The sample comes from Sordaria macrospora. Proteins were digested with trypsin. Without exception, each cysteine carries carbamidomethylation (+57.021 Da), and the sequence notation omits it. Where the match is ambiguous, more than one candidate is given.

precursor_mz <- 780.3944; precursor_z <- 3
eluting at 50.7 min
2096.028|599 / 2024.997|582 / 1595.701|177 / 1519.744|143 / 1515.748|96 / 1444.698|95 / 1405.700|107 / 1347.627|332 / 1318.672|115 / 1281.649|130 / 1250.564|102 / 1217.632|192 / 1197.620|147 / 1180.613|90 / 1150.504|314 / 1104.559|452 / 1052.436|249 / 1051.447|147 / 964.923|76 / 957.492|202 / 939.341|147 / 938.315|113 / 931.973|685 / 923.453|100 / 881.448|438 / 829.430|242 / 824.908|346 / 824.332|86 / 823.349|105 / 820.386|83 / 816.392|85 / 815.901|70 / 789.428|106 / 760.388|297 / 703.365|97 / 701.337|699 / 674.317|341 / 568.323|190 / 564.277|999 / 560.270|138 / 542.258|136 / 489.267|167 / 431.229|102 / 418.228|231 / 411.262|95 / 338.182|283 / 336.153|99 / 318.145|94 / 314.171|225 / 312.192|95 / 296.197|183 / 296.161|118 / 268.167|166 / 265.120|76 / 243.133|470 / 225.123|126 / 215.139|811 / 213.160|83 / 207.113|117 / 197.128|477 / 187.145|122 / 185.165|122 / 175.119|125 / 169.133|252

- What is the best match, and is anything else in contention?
  1. ELAYTLENSTLFQKHPEYR: confident

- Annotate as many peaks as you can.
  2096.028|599 n/a / 2024.997|582 n/a / 1595.701|177 n/a / 1519.744|143 y12 / 1515.748|96 n/a / 1444.698|95 n/a / 1405.700|107 n/a / 1347.627|332 n/a / 1318.672|115 y10 / 1281.649|130 n/a / 1250.564|102 n/a / 1217.632|192 y9 / 1197.620|147 n/a / 1180.613|90 n/a / 1150.504|314 n/a / 1104.559|452 y8 / 1052.436|249 n/a / 1051.447|147 n/a / 964.923|76 n/a / 957.492|202 y7 / 939.341|147 n/a / 938.315|113 n/a / 931.973|685 y15++ / 923.453|100 y15-NH3++ / 881.448|438 y14++ / 829.430|242 y6 / 824.908|346 y13++ / 824.332|86 n/a / 823.349|105 n/a / 820.386|83 n/a / 816.392|85 y13-NH3++ / 815.901|70 y13-H2O++ / 789.428|106 n/a / 760.388|297 y12++ / 703.365|97 y11++ / 701.337|699 y5 / 674.317|341 n/a / 568.323|190 n/a / 564.277|999 y4 / 560.270|138 b5-H2O / 542.258|136 n/a / 489.267|167 n/a / 431.229|102 n/a / 418.228|231 n/a / 411.262|95 n/a / 338.182|283 y2 / 336.153|99 internal AYT / 318.145|94 internal AYT-H2O / 314.171|225 b3 / 312.192|95 n/a / 296.197|183 n/a / 296.161|118 b3-H2O / 268.167|166 n/a / 265.120|76 internal YT / 243.133|470 b2 / 225.123|126 b2-H2O / 215.139|811 a2 / 213.160|83 n/a / 207.113|117 n/a / 197.128|477 n/a / 187.145|122 n/a / 185.165|122 n/a / 175.119|125 y1 / 169.133|252 n/a

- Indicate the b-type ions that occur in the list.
  b2 and b3.

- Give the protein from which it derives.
  Glutamate dehydrogenase (SMACR_07546, A0A8S9A0U9), residues 16 to 34.

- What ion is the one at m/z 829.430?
  m/z 829.430 = y6; the last 6 residues (KHPEYR), charge 1+.